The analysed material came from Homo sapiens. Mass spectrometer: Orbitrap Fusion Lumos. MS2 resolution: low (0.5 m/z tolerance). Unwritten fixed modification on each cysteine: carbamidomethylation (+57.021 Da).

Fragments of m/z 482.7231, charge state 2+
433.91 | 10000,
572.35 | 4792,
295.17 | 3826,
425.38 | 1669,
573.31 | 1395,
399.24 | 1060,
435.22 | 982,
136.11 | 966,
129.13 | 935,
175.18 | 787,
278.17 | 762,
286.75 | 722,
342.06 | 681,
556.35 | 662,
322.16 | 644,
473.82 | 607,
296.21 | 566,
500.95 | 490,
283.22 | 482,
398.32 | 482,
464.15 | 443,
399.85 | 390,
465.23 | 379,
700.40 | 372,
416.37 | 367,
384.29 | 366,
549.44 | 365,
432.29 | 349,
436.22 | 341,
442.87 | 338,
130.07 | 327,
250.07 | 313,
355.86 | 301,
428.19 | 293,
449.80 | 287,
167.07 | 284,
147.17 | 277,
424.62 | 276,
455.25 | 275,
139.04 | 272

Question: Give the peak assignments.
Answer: 167.07 [b2-H3PO4], 175.18 [y1], 286.75 [y4^2+], 295.17 [b3-H3PO4], 322.16 [y2], 399.24 [y6^2+], 432.29 [b4-H3PO4], 433.91 [precursor-H3PO4^2+], 435.22 [y3], 436.22 [y3 iso1], 572.35 [y4], 573.31 [y4 iso1], 700.40 [y5]

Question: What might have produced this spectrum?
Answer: S(ph)PQHLFR, strong

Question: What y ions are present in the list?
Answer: y1, y2, y3, y4, y5 and y6.

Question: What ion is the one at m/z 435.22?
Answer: Assignment for m/z 435.22: y3, i.e. the last 3 residues (LFR), charge 1+.

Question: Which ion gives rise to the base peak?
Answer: The ion observed at m/z 433.91 is precursor-H3PO4^2+. It represents the whole peptide after loss of phosphoric acid.